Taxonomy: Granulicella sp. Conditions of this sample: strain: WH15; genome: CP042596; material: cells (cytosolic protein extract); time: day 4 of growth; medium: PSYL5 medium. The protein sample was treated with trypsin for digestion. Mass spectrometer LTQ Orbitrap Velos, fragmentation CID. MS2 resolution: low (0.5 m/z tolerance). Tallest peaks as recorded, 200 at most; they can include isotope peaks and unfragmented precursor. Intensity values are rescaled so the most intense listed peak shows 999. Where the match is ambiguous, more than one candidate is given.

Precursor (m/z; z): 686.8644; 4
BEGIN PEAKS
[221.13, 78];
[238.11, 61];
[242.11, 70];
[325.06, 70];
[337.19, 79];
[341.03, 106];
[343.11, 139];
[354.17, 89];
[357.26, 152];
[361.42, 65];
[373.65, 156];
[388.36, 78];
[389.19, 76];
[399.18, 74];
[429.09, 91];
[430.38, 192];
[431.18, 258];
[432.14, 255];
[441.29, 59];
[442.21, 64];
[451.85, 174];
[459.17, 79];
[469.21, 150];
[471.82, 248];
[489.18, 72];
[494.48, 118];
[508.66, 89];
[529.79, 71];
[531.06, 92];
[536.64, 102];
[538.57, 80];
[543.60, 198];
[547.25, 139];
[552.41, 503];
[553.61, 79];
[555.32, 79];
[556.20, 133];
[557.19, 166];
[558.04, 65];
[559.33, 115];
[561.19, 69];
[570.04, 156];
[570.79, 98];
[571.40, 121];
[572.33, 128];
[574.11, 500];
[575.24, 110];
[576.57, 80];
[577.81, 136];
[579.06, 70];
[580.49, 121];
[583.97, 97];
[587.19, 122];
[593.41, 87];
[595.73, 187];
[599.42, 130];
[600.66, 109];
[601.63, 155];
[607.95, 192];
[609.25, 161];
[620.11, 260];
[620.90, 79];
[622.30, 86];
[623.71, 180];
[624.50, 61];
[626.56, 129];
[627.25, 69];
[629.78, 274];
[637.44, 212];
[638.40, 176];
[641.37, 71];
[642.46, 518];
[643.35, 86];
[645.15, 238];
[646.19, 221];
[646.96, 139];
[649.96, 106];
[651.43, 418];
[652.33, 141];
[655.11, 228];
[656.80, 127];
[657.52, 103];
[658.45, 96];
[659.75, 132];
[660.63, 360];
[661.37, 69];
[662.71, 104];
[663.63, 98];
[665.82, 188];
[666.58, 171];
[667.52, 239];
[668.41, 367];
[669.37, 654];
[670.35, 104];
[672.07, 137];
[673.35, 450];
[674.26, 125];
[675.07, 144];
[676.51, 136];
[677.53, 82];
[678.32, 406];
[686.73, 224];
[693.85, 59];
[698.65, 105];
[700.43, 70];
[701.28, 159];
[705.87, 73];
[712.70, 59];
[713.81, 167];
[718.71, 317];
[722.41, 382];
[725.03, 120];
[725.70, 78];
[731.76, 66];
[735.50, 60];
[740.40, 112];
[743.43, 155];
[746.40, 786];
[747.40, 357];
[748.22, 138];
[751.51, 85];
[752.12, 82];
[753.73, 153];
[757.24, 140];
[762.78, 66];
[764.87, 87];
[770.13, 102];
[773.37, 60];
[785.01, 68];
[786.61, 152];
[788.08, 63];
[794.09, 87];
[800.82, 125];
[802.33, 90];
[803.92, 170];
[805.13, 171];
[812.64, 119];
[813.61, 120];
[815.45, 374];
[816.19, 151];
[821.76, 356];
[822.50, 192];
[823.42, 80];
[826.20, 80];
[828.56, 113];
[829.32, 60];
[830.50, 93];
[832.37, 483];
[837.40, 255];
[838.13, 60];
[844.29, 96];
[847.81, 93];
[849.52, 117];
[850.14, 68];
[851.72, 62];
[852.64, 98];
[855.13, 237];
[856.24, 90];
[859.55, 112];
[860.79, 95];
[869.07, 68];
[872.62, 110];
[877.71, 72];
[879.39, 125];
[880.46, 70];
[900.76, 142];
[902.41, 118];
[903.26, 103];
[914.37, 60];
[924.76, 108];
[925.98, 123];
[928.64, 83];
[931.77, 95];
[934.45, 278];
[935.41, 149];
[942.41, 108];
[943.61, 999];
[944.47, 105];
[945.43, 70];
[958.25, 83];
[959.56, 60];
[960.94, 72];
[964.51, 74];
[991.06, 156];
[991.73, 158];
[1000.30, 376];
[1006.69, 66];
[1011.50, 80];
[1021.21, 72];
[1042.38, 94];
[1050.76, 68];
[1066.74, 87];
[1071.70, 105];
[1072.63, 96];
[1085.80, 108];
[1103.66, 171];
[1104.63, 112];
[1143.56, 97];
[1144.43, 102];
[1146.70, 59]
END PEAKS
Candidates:
1) AKIELSTAQESE[+14.0157]INLPFITADASGPK | weak, 40%
2) AKIELSTAQE[+14.0157]SEINLPFITADASGPK | very weak, 35%
3) AKIE[+14.0157]LSTAQESEINLPFITADASGPK | very weak, 10%
Neutral mass: 2743.428 Da
Peaks accounted for, assuming the first: 388.36 y4 | 441.29 y5-H2O | 459.17 y5 | 552.41 y11^2 | 555.32 b5 | 574.11 y6 | 575.24 y6 iso1 | 642.46 b6 | 643.35 b6 iso1 | 651.43 b12^2 | 722.41 y14^2 | 743.43 b7 | 746.40 y8 | 747.40 y8 iso1 | 794.09 y15^2 | 821.76 b15^2 | 859.55 y9 | 942.41 b9 | 943.61 b17^2 | 1000.30 b18^2 | 1006.69 y10 | 1050.76 b19^2 | 1071.70 b10 | 1103.66 y11 | 1104.63 y11 iso1